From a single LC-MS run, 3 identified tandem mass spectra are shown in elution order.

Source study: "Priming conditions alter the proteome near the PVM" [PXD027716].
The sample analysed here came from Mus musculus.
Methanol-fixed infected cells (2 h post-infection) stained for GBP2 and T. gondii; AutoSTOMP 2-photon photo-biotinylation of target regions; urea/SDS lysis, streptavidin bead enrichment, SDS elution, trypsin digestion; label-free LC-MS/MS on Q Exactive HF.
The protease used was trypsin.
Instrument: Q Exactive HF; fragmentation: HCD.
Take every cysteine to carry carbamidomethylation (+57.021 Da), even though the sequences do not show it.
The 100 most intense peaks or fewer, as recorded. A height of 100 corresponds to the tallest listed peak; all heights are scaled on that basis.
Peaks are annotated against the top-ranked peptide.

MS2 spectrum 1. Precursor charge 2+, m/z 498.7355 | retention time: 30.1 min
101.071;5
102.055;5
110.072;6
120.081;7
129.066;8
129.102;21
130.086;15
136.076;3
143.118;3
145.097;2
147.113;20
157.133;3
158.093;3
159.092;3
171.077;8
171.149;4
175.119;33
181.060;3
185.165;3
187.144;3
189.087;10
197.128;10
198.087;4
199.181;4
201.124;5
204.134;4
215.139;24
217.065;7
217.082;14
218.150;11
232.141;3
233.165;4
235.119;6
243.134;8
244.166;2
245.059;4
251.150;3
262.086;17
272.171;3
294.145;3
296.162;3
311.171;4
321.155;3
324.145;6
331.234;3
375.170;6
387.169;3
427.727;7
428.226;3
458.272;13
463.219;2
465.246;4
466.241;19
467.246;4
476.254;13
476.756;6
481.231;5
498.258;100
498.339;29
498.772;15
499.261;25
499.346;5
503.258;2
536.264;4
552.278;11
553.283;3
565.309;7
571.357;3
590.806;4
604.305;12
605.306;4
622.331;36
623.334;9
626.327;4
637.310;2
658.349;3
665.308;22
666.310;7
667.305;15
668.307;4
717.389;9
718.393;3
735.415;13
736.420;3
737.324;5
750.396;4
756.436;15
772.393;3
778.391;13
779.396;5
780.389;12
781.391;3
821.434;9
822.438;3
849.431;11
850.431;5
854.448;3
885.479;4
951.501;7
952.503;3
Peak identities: y1 (147.113); y2 (204.134); y5 (465.246); y6 (552.278); y7 (667.305); y8 (780.389); b2 (217.082); y1-H2O (129.102); y1-NH3 (130.086); a2 (189.087); imm(F) (120.081); y6 M+1 (553.283); y7 M+1 (668.307); y8 M+1 (781.391)
Proposed peptide: TDLDSGGFGK
Chance of being right: 0.99
PTMs: none
Elemental formula: C42H65N11O17
Taxon: Mus musculus
Measured neutral mass: 995.456 Da
Probable co-eluting peptide: M[+15.9949]NLGVGAYR (2+), giving y1 (175.119); b2 (262.086); b3 (375.170); y4 (466.241); y5 (565.309); y6 (622.331); y7 (735.415)

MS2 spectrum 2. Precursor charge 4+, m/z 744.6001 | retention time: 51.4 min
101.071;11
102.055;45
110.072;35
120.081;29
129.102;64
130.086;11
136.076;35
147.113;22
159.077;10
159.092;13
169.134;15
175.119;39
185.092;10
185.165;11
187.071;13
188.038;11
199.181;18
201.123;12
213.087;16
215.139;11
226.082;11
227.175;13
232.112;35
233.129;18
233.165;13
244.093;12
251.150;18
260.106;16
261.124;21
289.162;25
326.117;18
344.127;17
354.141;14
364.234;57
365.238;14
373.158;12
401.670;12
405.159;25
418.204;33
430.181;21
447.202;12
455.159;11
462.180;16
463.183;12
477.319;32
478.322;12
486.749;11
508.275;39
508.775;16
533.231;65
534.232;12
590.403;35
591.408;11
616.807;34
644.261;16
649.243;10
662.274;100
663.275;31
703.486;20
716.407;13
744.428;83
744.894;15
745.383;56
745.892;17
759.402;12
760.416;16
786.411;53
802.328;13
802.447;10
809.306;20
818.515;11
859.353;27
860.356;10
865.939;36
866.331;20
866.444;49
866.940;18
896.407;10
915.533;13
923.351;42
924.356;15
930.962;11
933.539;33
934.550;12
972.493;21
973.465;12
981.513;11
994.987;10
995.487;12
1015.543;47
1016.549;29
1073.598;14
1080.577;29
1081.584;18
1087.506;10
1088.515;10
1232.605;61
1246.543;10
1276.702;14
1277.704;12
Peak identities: y1 (175.119); y2 (289.162); y3 (418.204); y4 (533.231); y5 (662.274); y6 (809.306); y6++ (405.159); y7 (866.331); y8 (923.351); y8++ (462.180); b2 (227.175); b3 (364.234); b4 (477.319); b5 (590.403); b6 (703.486); b7 (818.515); b8 (933.539); b9 (1080.577); b11 (1276.702); b24+++ (896.407); y5-H2O (644.261); y6-CH4SO++ (373.158); y7-CH4SO (802.328); y8-CH4SO (859.353); y8-CH4SO++ (430.181); b8-H2O (915.533); a2 (199.181); GEG-H2O internal (226.082); GEG internal (244.093); PYSD internal (463.183); PYSDGE internal (649.243); imm(E) (102.055); imm(H) (110.072); imm(Y) (136.076); b3 M+1 (365.238); b4 M+1 (478.322); y4 M+1 (534.232); b5 M+1 (591.408); y5 M+1 (663.275); y8-CH4SO M+1 (860.356); y8 M+1 (924.356); b8 M+1 (934.550); b9 M+1 (1081.584); b11 M+1 (1277.704)
Proposed peptide: LLHLLLDDM[+15.9949]PVKPYSDGEGGM[+15.9949]EDENR
Chance of being right: 0.99
PTMs: oxidation on M9 and oxidation on M21
Elemental formula: C126H199N33O46S2
Taxon: Mus musculus
Measured neutral mass: 2974.371 Da

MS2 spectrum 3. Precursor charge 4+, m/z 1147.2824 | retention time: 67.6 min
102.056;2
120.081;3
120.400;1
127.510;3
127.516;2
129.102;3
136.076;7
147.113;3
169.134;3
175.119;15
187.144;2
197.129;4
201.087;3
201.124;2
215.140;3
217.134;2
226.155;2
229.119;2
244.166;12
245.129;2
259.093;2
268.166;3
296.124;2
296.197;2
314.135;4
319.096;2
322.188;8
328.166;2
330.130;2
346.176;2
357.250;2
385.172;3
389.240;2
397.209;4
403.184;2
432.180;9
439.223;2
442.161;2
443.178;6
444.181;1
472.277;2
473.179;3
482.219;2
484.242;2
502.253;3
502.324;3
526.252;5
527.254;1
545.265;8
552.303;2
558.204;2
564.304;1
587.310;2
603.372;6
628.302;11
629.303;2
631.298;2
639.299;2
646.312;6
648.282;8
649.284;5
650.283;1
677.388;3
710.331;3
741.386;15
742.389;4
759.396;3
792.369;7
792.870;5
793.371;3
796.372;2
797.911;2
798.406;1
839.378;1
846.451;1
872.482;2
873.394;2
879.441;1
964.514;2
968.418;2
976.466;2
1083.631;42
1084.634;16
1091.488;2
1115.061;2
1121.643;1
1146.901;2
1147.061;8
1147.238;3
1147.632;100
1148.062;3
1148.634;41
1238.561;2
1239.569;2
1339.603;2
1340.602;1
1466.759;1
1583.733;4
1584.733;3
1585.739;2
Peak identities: y1 (147.113); y2 (244.166); y3 (357.250); y4 (472.277); y5 (587.310); y8 (976.466); y9 (1091.488); y10 (1238.561); y11 (1339.603); y13 (1583.733); y13++ (792.369); b2 (215.140); b9 (964.514); b13 (1466.759); b14++ (797.911); b15++ (879.441); y1-H2O (129.102); y2-H2O (226.155); b2-H2O (197.129); b3-H2O (296.197); a2 (187.144); PVA internal (268.166); DPT-H2O internal (296.124); DPT internal (314.135); LAH internal (322.188); PFT-H2O internal (328.166); EEA internal (330.130); PFT internal (346.176); EPVA internal (397.209); YYD internal (442.161); PTDE internal (443.178); PVAEE internal (526.252); PTDEPV internal (639.299); imm(E) (102.056); imm(F) (120.081); imm(Y) (136.076); PTDE internal M+1 (444.181); PVAEE internal M+1 (527.254); y13++ M+1 (792.870); y13++ M+2 (793.371); b14++ M+1 (798.406); y10 M+1 (1239.569); y11 M+1 (1340.602); y13 M+1 (1584.733); y13 M+2 (1585.739)
Proposed peptide: ITVEEALAHPYLEQYYDPTDEPVAEEPFTFDM[+15.9949]ELDDLPK
Chance of being right: 0.90
PTMs: oxidation on M32
Elemental formula: C208H301N43O72S
Taxon: Mus musculus
Measured neutral mass: 4585.100 Da